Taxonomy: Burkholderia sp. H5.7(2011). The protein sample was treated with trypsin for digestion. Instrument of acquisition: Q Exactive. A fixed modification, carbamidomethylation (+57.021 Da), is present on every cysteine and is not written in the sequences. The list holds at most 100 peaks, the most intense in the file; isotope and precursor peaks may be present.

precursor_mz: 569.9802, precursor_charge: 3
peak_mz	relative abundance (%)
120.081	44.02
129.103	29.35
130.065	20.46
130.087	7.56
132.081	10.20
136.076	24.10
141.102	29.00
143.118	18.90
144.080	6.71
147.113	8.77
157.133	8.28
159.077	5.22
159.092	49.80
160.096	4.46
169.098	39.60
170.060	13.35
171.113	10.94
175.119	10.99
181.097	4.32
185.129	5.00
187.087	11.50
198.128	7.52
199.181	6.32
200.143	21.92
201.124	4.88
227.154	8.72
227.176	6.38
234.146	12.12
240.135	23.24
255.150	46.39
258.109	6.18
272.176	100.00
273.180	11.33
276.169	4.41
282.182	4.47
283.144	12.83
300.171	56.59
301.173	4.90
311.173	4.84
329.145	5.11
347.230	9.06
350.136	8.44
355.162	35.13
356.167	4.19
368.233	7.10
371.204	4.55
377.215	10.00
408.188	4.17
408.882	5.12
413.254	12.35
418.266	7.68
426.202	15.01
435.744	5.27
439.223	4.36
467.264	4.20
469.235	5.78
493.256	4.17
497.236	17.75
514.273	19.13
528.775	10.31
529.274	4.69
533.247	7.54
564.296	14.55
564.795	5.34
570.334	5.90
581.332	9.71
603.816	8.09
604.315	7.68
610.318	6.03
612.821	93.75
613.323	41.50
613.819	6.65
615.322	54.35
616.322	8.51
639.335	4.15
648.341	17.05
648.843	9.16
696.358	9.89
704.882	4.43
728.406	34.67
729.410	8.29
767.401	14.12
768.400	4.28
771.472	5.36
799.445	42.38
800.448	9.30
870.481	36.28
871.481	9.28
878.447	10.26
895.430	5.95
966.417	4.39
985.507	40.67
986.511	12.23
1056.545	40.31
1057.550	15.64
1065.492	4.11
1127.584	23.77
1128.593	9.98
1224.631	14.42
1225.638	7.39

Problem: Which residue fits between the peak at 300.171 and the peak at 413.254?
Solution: A difference of 113.083 is observed; it matches leucine or isoleucine (L/I), residue mass 113.084.

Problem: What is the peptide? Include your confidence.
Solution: WLLAPAADAAITHTTR
Certainty: 0.99
Lower-ranked matches: none close

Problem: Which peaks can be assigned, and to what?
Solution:
mz,ion
141.10,int. AP-CO
157.13,int. LA-CO
159.09,imm W
160.10,imm W 13C
169.10,int. AP
175.12,y(1)
185.13,int. LA
199.18,int. LL-CO
227.18,int. LL
240.14,int. APA
258.11,int. AAD
272.18,a(2)
273.18,a(2) 13C
276.17,y(2)
282.18,int. LAP
300.17,b(2)
301.17,b(2) 13C
311.17,int. APAA
329.15,int. AADA
355.16,int. PAAD
356.17,int. PAAD 13C
377.22,y(3)
413.25,b(3)
426.20,int. PAADA
435.74,y(8)++
493.26,y(9)++
497.24,int. PAADAA
514.27,y(4)
528.78,y(10)++
529.27,y(10)++ 13C
564.30,y(11)++
564.80,y(11)++ 13C
603.82,y(12)-H2O++
604.32,y(12)-H2O++ 13C
612.82,y(12)++
613.32,y(12)++ 13C
613.82,y(12)++ 13C2
615.32,y(5)
616.32,y(5) 13C
639.34,y(13)-H2O++
648.34,y(13)++
648.84,y(13)++ 13C
704.88,y(14)++
728.41,y(6)
729.41,y(6) 13C
767.40,b(15)++
799.45,y(7)
800.45,y(7) 13C
870.48,y(8)
871.48,y(8) 13C
985.51,y(9)
986.51,y(9) 13C
1056.55,y(10)
1057.55,y(10) 13C
1127.58,y(11)
1128.59,y(11) 13C
1224.63,y(12)
1225.64,y(12) 13C

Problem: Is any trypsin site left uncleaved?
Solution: Zero missed sites.

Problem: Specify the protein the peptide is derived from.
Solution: Trehalase (DM43_5136, A0AA88Z4H7, Burkholderia cepacia), residues 52 to 67; the same sequence is also encoded elsewhere (other genes: 10).

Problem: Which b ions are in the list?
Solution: b2, b3 and b15.